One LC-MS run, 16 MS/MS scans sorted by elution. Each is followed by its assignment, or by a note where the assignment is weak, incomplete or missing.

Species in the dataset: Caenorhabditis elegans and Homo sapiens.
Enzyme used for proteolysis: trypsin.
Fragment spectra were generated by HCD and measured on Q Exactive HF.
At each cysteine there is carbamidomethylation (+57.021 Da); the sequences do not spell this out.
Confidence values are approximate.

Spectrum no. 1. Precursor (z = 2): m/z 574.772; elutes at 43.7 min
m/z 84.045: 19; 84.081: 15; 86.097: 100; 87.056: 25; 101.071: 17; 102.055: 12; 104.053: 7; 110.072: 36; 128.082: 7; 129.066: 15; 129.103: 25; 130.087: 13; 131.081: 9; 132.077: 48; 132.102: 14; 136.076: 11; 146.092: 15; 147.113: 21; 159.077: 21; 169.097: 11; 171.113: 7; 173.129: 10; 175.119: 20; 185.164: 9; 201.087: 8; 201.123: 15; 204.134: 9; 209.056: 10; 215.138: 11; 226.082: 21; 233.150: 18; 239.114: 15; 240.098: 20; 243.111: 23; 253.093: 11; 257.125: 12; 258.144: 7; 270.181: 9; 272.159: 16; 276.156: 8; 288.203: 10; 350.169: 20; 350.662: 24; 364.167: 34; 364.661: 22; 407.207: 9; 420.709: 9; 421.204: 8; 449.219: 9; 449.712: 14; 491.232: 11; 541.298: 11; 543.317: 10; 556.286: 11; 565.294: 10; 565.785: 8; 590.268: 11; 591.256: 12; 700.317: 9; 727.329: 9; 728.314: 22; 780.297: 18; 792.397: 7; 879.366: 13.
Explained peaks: 175.119: y1, 780.297: y6, 879.366: y7, 270.181: b3, 129.103: a2, 84.045: Imm-E-H2O, 86.097: Imm-L/I, 87.056: Imm-N, 102.055: Imm-E
Putative IDs:
#1 VGIVN(deam)ESNCR (very weak)
#2 QQPDDSSMLK (very weak)

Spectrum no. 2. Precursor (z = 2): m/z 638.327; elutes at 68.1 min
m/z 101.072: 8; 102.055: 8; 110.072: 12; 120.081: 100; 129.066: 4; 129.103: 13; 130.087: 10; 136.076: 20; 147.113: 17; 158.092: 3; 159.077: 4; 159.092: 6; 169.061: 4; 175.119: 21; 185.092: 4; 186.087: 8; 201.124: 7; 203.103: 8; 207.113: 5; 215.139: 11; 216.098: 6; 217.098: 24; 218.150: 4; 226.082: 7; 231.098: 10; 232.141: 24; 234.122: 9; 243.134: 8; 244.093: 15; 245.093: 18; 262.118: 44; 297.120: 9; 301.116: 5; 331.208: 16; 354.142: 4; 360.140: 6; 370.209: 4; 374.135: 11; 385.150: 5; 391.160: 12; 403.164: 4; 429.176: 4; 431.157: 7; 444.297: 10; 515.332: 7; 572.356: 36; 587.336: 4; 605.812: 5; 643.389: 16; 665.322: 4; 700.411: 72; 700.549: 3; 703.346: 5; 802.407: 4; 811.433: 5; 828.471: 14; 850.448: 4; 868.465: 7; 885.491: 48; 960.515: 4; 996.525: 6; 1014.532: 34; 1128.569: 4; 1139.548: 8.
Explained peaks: 147.113: y1, 802.407: y7, 231.098: b2, 360.140: b3, 703.346: b6, 129.103: y1-H2O, 130.087: y1-NH3, 203.103: a2, 101.072: Imm-Q, 102.055: Imm-E
Putative IDs:
#1 TEEIVMPAEQK as its M+1 isotope (very weak)

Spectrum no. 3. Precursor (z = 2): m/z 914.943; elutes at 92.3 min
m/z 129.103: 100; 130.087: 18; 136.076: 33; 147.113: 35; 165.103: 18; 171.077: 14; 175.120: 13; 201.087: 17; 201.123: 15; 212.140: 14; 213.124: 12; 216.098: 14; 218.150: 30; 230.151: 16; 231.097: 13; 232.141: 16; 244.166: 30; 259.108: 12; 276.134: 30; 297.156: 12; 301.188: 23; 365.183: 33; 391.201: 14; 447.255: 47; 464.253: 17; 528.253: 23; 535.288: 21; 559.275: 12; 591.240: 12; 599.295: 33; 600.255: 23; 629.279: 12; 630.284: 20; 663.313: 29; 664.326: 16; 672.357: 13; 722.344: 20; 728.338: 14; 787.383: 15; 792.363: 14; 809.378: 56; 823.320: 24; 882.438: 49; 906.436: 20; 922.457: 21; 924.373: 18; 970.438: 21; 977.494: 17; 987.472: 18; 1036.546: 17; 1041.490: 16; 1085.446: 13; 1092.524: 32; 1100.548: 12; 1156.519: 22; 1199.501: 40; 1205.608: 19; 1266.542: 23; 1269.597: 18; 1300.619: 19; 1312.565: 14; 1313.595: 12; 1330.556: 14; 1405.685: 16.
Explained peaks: 147.113: y1, 218.150: y2, 365.183: y3, 528.253: y4, 599.295: y5, 728.338: y6, 970.438: y8, 1041.490: y9, 1156.519: y10, 1269.597: y11, 230.151: b2, 559.275: b5, 672.357: b6, 787.383: b7, 987.472: b9, 1100.548: b10, 1300.619: b12, 129.103: y1-H2O, 130.087: y1-NH3, 201.123: y2-NH3, 301.188: y3-CH4SO, 464.253: y4-CH4SO, 535.288: y5-CH4SO, 664.326: y6-CH4SO, 977.494: y9-CH4SO, 1092.524: y10-CH4SO, 1205.608: y11-CH4SO, 1405.685: y13-CH4SO, 212.140: b2-H2O, 213.124: b2-NH3, 882.438: prec-CH4SO²⁺, 136.076: Imm-Y
Putative IDs:
#1 KTEAELDAELEAYM(ox)AK as its M+1 isotope (very strong)
Modified residues: oxidation on M14
Monoisotopic mass: 1826.8608 Da
Stretches of unproven order: K1-T2, E3-E5

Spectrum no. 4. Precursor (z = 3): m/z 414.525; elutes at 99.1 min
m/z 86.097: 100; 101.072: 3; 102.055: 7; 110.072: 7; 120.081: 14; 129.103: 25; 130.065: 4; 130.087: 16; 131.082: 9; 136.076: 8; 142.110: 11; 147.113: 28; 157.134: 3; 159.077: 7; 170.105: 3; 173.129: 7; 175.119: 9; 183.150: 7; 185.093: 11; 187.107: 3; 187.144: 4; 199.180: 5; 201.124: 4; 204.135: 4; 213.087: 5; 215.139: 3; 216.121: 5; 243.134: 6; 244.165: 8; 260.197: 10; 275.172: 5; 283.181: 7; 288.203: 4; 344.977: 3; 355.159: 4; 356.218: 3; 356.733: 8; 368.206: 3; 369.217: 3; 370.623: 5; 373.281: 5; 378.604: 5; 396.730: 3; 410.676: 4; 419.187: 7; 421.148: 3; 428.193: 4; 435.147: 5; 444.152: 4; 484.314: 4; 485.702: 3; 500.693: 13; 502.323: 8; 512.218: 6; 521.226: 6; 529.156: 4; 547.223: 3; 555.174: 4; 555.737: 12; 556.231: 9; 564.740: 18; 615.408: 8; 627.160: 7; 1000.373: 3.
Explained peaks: 147.113: y1, 260.197: y2, 373.281: y3, 187.144: y3²⁺, 502.323: y4, 428.193: y7²⁺, 485.702: y8²⁺, 521.226: y9²⁺, 564.740: y10²⁺, 201.124: b2, 129.103: y1-H2O, 130.087: y1-NH3, 484.314: y4-H2O, 355.159: y6-NH3²⁺, 419.187: y7-H2O²⁺, 512.218: y9-H2O²⁺, 555.737: y10-H2O²⁺, 556.231: y10-NH3²⁺, 173.129: a2, 244.165: a3, 131.082: internal-SA-CO, 159.077: internal-SA, 215.139: internal-EL-CO, 243.134: internal-EL, 356.218: internal-ELL, 86.097: Imm-L/I, 102.055: Imm-E
Putative IDs:
#1 LSADEADELLK + a calcium ion in place of two protons (+37.947 Da) (site open) (strong)

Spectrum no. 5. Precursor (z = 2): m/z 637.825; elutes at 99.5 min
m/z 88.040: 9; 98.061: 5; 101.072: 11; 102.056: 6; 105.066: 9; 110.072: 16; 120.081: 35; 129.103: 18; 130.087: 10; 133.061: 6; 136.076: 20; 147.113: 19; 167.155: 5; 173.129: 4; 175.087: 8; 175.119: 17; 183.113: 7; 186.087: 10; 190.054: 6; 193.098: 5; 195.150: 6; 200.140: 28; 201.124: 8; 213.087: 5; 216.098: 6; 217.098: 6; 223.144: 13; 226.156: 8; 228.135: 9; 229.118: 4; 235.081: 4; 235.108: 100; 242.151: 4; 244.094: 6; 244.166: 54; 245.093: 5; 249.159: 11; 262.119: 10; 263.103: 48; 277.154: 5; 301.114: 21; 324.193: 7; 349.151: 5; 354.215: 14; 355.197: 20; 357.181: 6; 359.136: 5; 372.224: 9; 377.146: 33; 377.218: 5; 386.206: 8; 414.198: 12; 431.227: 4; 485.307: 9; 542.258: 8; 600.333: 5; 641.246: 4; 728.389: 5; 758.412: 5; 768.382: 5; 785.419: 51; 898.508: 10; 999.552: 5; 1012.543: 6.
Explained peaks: 147.113: y1, 244.166: y2, 372.224: y3, 485.307: y4, 600.333: y5, 728.389: y6, 785.419: y7, 898.508: y8, 1012.543: y9, 263.103: b2, 377.146: b3, 129.103: y1-H2O, 130.087: y1-NH3, 226.156: y2-H2O, 354.215: y3-H2O, 355.197: y3-NH3, 768.382: y7-NH3, 245.093: b2-H2O, 359.136: b3-H2O, 88.040: a1, 235.108: a2, 349.151: a3, 186.087: internal-GQ, 200.140: internal-NI-CO, 201.124: internal-DI-CO, 216.098: internal-QD-CO, 228.135: internal-NI, 229.118: internal-DI, 242.151: internal-IQ, 244.094: internal-QD, 262.119: internal-FN, 301.114: internal-GQD, 414.198: internal-IGQD, 101.072: Imm-Q, 120.081: Imm-F
Putative IDs:
#1 N(deam)FNIGQDIQPK (very strong)
Modified residues: deamidation on N1
Monoisotopic mass: 1273.6303 Da
Stretches of unproven order: N1-F2

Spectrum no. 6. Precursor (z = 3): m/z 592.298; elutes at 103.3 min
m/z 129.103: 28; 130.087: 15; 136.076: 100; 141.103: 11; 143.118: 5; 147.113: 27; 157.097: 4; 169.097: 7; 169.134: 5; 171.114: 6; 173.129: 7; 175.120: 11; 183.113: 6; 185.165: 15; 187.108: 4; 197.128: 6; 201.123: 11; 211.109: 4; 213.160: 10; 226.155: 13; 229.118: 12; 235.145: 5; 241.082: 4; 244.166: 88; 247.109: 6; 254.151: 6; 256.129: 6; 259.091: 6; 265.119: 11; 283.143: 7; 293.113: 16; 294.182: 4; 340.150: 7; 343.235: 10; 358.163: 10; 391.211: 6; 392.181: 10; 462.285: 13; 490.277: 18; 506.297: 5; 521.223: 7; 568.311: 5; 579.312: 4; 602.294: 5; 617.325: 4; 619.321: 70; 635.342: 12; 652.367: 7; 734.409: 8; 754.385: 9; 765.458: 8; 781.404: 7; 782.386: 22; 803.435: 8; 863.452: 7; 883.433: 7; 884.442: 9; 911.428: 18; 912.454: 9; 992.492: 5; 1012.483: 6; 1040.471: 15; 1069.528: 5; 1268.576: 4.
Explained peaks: 147.113: y1, 244.166: y2, 343.235: y3, 506.297: y4, 635.342: y5, 734.409: y6, 863.452: y7, 992.492: y8, 391.211: b3, 490.277: b4, 619.321: b5, 782.386: b6, 911.428: b7, 1040.471: b8, 1268.576: b10, 129.103: y1-H2O, 130.087: y1-NH3, 226.155: y2-H2O, 617.325: y5-H2O, 602.294: b5-NH3, 462.285: a4, 754.385: a6, 883.433: a7, 169.097: internal-SV-H2O, 169.134: internal-VP-CO, 187.108: internal-SV, 197.128: internal-VP, 201.123: internal-VE-CO, 211.109: internal-VE-H2O, 229.118: internal-VE, 241.082: internal-EE-H2O, 259.091: internal-EE, 265.119: internal-EY-CO, 293.113: internal-EY, 340.150: internal-EEV-H2O, 358.163: internal-EEV, 392.181: internal-VEY, 521.223: internal-VEYE, 136.076: Imm-Y, 884.442: a7 iso1
Putative IDs:
#1 RFSVEYEEVEYVPK as its M+1 isotope (very strong)
Modified residues: none
Monoisotopic mass: 1772.8621 Da
Stretches of unproven order: R1-S3

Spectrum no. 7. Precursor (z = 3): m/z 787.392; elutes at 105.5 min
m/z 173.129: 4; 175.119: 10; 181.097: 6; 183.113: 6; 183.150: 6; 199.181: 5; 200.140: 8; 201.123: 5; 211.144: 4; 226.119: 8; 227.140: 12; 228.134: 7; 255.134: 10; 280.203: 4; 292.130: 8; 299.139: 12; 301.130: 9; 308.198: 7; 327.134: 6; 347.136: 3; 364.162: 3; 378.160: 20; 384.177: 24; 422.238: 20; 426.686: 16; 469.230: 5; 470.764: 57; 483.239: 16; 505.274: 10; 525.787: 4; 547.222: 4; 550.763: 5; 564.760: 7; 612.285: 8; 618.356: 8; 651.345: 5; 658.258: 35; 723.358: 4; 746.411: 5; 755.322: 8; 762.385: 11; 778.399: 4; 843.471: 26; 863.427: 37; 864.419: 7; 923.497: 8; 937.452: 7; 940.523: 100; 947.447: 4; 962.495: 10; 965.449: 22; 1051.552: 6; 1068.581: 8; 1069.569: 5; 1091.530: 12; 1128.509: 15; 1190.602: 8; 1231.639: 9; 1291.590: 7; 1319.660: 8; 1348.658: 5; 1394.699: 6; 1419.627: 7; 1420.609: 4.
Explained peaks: 175.119: y1, 505.274: y4, 618.356: y5, 746.411: y6, 843.471: y7, 422.238: y7²⁺, 940.523: y8, 470.764: y8²⁺, 1068.581: y9, 1231.639: y10, 1394.699: y11, 301.130: b2, 658.258: b6, 378.160: b7²⁺, 426.686: b8²⁺, 965.449: b9, 1128.509: b10, 564.760: b10²⁺, 1419.627: b12, 923.497: y8-NH3, 1051.552: y9-NH3, 525.787: y9-H2O²⁺, 947.447: b9-H2O, 937.452: a9, 183.150: internal-PI-CO, 211.144: internal-PI, 226.119: internal-QP, 292.130: internal-YQ, 299.139: internal-YY-CO, 308.198: internal-PPI, 327.134: internal-YY, 762.385: internal-PPIYYQ
Putative IDs:
#1 YHN(deam)GGQPPIYYQPPQITQTR as its M+1 isotope (strong)
Modified residues: deamidation on N3
Monoisotopic mass: 2358.1393 Da
Stretches of unproven order: Y1-H2, N3-Q6, T17-T19

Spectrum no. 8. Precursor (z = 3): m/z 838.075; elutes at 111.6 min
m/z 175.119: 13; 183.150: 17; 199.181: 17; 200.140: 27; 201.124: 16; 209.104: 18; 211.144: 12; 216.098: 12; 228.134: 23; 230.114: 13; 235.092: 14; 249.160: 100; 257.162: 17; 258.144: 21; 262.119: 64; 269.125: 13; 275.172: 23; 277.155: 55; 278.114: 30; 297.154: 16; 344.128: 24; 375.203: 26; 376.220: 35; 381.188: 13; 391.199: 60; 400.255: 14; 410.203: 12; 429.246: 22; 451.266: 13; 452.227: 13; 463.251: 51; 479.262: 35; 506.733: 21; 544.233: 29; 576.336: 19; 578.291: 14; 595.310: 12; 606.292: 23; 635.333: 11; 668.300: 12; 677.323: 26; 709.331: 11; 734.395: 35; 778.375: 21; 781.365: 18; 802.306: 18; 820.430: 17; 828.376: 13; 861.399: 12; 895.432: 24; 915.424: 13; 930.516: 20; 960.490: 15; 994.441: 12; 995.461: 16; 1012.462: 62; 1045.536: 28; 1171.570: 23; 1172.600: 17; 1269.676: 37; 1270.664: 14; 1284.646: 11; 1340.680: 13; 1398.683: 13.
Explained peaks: 235.092: y2, 544.233: y5, 802.306: y7, 1012.462: y9, 506.733: y9²⁺, 277.155: b2, 391.199: b3, 1171.570: b11, 1284.646: b12, 1398.683: b13, 994.441: y9-H2O, 995.461: y19-H2O²⁺, 249.160: a2, 381.188: internal-SVGH, 677.323: internal-PIEEHA
Putative IDs:
#1 IYNISVGHATDLNTPIEEHATSE as its M+1 isotope (strong)
Modified residues: none
Monoisotopic mass: 2510.1925 Da
Stretches of unproven order: I1-Y2, I4-D11, P15-I16, H19-T21, S22-E23

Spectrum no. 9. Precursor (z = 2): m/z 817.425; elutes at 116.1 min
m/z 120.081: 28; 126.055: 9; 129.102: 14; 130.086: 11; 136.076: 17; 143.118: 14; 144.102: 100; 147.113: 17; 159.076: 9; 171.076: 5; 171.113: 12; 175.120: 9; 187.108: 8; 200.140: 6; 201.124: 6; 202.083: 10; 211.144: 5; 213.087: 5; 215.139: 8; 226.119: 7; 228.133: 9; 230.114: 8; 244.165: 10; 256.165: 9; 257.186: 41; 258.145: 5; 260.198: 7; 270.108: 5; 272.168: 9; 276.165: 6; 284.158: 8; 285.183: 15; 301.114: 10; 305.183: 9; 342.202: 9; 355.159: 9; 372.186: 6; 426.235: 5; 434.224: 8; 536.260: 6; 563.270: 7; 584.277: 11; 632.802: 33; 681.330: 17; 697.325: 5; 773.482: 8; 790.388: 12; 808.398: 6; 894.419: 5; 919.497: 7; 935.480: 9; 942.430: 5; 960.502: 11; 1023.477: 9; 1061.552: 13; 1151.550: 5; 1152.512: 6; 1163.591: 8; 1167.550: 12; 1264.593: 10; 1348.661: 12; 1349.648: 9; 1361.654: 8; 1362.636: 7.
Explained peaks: 147.113: y1, 244.165: y2, 919.497: y8, 301.114: b3, 129.102: y1-H2O, 130.086: y1-NH3, 697.325: b7-NH3, 808.398: prec-NH3²⁺
Putative IDs:
#1 QGDVSNIVSQLM(ox)TPK as its M+1 isotope (weak)
#2 ISFTSSSPSPQRNPK as its M+1 isotope (very weak)
More than one sequence is compatible with the scan.

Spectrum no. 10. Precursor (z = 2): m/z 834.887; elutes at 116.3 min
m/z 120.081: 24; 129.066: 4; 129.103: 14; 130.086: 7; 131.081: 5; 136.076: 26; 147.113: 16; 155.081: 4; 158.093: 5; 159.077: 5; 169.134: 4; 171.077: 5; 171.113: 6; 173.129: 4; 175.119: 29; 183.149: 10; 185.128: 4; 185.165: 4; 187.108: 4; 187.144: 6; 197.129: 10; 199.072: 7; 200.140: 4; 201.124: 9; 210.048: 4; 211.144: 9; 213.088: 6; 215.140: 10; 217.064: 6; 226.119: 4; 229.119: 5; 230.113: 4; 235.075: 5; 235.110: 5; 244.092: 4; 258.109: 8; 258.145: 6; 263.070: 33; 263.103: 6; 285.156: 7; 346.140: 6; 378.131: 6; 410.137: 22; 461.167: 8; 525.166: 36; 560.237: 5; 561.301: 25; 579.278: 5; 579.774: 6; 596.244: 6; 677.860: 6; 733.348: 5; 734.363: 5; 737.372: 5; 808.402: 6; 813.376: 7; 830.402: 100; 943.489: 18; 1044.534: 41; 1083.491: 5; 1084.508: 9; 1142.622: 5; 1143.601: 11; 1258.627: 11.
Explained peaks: 175.119: y1, 561.301: y5, 733.348: y7, 830.402: y8, 943.489: y9, 1044.534: y10, 1143.601: y11, 1258.627: y12, 263.070: b2, 410.137: b3, 525.166: b4, 158.093: y1-NH3, 813.376: y8-NH3, 199.072: b2-CH4SO, 346.140: b3-CH4SO, 461.167: b4-CH4SO, 560.237: b5-CH4SO, 235.075: a2, 131.081: internal-SA-CO, 155.081: internal-PG, 159.077: internal-SA, 171.113: internal-AV, 173.129: internal-VT-CO, 183.149: internal-LP-CO, 187.144: internal-TL-CO, 197.129: internal-TL-H2O, 201.124: internal-VT, 211.144: internal-LP, 215.140: internal-TL, 229.119: internal-VE, 235.110: internal-DF-CO, 258.145: internal-SAV, 263.103: internal-DF, 378.131: internal-DFD, 120.081: Imm-F
Putative IDs:
#1 M(ox)DFDVTLPGDSAVER as its M+1 isotope (very strong)
Modified residues: oxidation on M1
Monoisotopic mass: 1666.7509 Da
Stretches of unproven order: M1-D2, G9-D10, S11-E14

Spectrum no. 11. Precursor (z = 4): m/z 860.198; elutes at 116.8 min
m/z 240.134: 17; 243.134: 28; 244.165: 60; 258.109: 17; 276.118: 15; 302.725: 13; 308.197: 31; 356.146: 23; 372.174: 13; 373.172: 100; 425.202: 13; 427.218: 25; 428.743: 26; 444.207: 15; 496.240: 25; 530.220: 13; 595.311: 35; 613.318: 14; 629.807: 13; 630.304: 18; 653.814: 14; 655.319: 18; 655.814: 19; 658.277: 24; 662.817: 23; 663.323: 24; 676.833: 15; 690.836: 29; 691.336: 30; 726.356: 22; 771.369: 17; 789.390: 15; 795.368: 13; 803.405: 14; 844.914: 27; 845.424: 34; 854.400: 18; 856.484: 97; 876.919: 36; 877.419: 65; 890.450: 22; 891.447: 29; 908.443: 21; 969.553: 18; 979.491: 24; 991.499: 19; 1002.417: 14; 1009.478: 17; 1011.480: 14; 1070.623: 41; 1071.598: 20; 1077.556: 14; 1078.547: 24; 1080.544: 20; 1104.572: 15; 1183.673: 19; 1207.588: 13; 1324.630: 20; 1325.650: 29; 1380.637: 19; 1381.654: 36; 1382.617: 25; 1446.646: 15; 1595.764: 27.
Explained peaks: 244.165: y2, 856.484: y8, 428.743: y8²⁺, 969.553: y9, 1070.623: y10, 1183.673: y11, 243.134: b2, 372.174: b3, 726.356: b6, 979.491: b9, 1080.544: b10, 1595.764: b16, 890.450: b18²⁺, 789.390: b16-H2O²⁺, 427.218: internal-PTVE, 530.220: internal-PSGSSN, 613.318: internal-PTVESV
Putative IDs:
#1 IEEKPEGPVTSQTAGAPSGSSNQLTLPTVESVPK as its M+2 isotope (strong)
Modified residues: none
Monoisotopic mass: 3434.7417 Da
Stretches of unproven order: I1-E2, K4-E6, G7-V9, S11-A16, P17-S18, G19-Q23, P27-V32, P33-K34

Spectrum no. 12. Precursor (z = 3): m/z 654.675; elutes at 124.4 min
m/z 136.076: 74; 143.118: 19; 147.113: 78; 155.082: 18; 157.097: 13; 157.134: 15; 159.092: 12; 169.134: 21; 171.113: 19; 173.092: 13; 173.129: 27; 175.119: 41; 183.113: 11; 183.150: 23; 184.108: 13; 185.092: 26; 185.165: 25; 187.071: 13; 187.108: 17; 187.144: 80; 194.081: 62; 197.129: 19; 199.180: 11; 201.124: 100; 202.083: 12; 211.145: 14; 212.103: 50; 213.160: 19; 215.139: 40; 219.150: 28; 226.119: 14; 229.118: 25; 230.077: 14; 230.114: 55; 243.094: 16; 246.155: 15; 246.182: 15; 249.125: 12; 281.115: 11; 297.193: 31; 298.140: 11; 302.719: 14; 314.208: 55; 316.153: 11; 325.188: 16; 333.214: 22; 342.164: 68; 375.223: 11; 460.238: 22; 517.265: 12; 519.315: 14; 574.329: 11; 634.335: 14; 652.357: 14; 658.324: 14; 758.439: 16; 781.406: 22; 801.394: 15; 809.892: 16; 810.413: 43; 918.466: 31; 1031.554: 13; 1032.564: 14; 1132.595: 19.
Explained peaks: 147.113: y1, 246.182: y2, 333.214: y3, 519.315: y5, 634.335: y6, 781.406: y7, 918.466: y8, 1031.554: y9, 1132.595: y10, 230.114: b3, 801.394: y15-NH3²⁺, 212.103: b3-H2O, 325.188: b4-H2O, 1032.564: y9 iso1
Putative IDs:
#1 GATLSNDGLTLHFDSVSVK as its M+1 isotope (very strong)
Modified residues: none
Monoisotopic mass: 1959.9902 Da
Stretches of unproven order: G1-T3, L4-L9, S15-V16

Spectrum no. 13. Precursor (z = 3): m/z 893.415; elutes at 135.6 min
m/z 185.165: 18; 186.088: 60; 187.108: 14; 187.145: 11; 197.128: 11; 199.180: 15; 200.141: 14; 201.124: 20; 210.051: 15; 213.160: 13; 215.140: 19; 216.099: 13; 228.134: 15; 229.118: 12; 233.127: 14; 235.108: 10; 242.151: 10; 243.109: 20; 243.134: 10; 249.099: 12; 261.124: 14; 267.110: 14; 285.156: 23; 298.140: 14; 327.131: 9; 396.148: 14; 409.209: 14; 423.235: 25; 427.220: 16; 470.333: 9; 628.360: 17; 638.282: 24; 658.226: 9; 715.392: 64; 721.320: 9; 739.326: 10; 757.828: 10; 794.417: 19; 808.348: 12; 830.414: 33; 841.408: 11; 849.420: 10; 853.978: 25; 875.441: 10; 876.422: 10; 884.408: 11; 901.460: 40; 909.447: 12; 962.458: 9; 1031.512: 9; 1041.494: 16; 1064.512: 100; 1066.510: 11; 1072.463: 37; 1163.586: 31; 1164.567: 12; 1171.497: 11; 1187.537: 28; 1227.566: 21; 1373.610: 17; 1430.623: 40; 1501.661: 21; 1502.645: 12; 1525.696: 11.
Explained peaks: 628.360: y5, 715.392: y6, 830.414: y7, 901.460: y8, 1064.512: y9, 1163.586: y10, 267.110: b2, 396.148: b3, 638.282: b5, 739.326: b6, 1171.497: b10, 757.828: b13²⁺, 249.099: b2-H2O, 721.320: b6-H2O, 808.348: b7-H2O
Putative IDs:
#1 EHEEITSMDVTNQVYADSPWAVR as its M+1 isotope (very strong)
Modified residues: none
Monoisotopic mass: 2676.2126 Da
Stretches of unproven order: E1-H2, E4-I5, S7-V10, T11-Q13, P19-R23

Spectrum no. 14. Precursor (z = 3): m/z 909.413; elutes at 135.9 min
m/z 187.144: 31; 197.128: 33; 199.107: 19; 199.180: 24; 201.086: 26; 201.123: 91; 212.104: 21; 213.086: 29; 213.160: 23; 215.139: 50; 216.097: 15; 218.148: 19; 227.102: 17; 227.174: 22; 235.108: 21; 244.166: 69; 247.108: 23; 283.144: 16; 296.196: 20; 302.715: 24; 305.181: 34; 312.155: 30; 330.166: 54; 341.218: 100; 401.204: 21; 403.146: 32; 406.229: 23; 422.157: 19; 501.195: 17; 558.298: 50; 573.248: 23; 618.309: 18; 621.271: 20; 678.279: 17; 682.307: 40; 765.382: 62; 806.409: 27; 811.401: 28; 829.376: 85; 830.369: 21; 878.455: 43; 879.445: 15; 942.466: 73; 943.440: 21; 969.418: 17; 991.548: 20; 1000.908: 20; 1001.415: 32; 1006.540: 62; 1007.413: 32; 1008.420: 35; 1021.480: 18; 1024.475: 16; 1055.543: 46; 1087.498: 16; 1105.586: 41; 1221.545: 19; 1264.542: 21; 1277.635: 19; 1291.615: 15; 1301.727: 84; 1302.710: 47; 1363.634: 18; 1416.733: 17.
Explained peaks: 218.148: y2, 305.181: y3, 406.229: y4, 682.307: y6, 829.376: y7, 942.466: y8, 1055.543: y9, 201.123: b2, 330.166: b3, 618.309: y6-CH4SO, 765.382: y7-CH4SO, 878.455: y8-CH4SO, 991.548: y9-CH4SO, 943.440: y17-H2O²⁺, 312.155: b3-H2O, 422.157: internal-EYE
Putative IDs:
#1 TVEYEEANAYAEDNALLFM(ox)ETSAK as its M+1 isotope (moderate)
#2 TVEYEEAN(deam)AYAEDNALLFM(ox)ETSAK (very weak)
The extra dalton could be deamidation or an isotope peak.

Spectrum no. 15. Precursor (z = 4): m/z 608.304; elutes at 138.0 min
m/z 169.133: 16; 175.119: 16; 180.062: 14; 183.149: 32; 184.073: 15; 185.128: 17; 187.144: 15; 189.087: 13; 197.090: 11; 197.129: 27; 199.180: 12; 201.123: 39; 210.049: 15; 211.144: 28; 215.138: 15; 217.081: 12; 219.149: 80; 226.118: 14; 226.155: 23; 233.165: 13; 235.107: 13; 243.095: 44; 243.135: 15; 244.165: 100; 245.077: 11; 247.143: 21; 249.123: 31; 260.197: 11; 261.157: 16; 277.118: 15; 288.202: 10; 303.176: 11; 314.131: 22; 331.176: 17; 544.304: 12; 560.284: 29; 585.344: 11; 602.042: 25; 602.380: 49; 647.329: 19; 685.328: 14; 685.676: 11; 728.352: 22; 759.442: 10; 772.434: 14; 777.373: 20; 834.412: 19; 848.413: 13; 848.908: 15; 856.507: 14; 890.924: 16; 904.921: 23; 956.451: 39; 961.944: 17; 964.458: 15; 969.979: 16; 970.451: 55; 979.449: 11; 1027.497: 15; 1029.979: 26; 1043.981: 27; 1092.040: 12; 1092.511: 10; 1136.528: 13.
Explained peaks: 244.165: y2, 585.344: y5, 969.979: y16²⁺, 1027.497: y17²⁺, 685.328: y17³⁺, 1092.040: y18²⁺, 728.352: y18³⁺, 777.373: y19³⁺, 247.143: b2, 685.676: b17³⁺, 226.155: y2-H2O, 219.149: a2
Putative IDs:
#1 VFEDSADRYESEFLRPIMPK as its M+1 isotope (moderate)

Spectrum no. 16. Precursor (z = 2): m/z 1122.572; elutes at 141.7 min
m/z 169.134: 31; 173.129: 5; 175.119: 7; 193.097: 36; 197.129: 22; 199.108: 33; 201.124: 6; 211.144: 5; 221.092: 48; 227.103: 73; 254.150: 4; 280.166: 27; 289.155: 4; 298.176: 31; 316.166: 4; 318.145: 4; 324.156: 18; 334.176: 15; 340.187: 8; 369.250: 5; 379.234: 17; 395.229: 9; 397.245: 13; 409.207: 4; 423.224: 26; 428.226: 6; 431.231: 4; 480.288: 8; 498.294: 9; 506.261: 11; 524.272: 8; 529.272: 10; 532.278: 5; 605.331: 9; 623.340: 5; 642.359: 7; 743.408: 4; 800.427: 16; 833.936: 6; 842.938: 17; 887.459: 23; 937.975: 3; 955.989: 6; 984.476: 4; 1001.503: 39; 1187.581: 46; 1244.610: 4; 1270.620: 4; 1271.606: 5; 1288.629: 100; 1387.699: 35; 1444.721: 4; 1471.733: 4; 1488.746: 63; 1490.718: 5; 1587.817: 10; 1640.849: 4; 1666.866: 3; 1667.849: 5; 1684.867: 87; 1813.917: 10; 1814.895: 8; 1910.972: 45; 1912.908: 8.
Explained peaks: 175.119: y1, 428.226: y4, 529.272: y5, 642.359: y6, 743.408: y7, 800.427: y8, 887.459: y9, 1001.503: y10, 1187.581: y11, 1288.629: y12, 1387.699: y13, 1488.746: y14, 1587.817: y15, 1684.867: y16, 842.938: y16²⁺, 1813.917: y17, 1910.972: y18, 955.989: y18²⁺, 221.092: b2, 334.176: b3, 431.231: b4, 1444.721: b13, 984.476: y10-NH3, 1270.620: y12-H2O, 1271.606: y12-NH3, 1471.733: y14-NH3, 1666.866: y16-H2O, 1667.849: y16-NH3, 833.936: y16-H2O²⁺, 316.166: b3-H2O, 193.097: a2, 169.134: internal-PV-CO, 173.129: internal-VT-CO, 197.129: internal-PV, 199.108: internal-PE-CO, 201.124: internal-VT, 211.144: internal-LP, 227.103: internal-PE, 280.166: internal-PVT-H2O, 298.176: internal-PVT, 324.156: internal-PEP, 340.187: internal-LPE, 397.245: internal-PVTV, 423.224: internal-PEPV, 498.294: internal-PVTVT, 524.272: internal-PEPVT, 623.340: internal-PEPVTV
Putative IDs:
#1 GYLPEPVTVTWNSGTLTN(-nh3)GVR (moderate)